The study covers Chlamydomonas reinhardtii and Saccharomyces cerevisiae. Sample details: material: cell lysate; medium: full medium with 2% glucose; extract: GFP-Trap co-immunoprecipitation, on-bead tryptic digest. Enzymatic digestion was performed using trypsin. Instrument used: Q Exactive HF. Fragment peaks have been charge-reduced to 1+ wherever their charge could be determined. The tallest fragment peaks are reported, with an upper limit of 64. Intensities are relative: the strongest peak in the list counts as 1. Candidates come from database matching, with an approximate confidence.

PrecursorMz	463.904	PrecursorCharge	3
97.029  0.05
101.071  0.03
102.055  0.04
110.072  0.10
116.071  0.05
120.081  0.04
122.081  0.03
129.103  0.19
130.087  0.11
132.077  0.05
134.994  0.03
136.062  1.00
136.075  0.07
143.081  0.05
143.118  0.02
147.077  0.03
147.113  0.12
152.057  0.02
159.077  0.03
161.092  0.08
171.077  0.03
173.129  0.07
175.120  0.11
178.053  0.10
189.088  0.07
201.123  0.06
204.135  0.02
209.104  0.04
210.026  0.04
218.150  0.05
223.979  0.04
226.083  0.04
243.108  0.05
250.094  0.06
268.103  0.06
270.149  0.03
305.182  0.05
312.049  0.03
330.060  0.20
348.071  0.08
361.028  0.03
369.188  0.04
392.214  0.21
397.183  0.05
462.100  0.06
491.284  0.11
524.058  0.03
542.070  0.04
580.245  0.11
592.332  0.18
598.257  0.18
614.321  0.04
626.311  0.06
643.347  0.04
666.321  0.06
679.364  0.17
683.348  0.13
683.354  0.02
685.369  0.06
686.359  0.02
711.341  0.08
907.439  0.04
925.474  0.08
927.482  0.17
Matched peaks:
147.113 y1 +K
218.150 y2 +A
305.182 y3 +S
392.214 y4 +S
491.284 y5 +V
592.332 y6 +T
679.364 y7 +S
189.088 b2 +ST
397.183 b4 +AH
598.257 b6 +SN
711.341 b7 +I
129.103 y1-H2O
130.087 y1-NH3
201.123 y2-NH3
171.077 b2-H2O
580.245 b6-H2O
161.092 a2
369.188 a4
683.348 a7
110.072 imm H
Candidate sequences:
#1 STAHSNISTVSSAK: 99%
Modified residues: none; Molecular formula: C56H96N18O23; Theoretical neutral mass: 1388.6896 Da; Cleavages seen: 10 of 13; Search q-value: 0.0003; Protein: Probable serine/threonine-protein kinase RTK1 (RTK1, Q12100); Taxon: Saccharomyces cerevisiae; Neutral mass: 1388.690 Da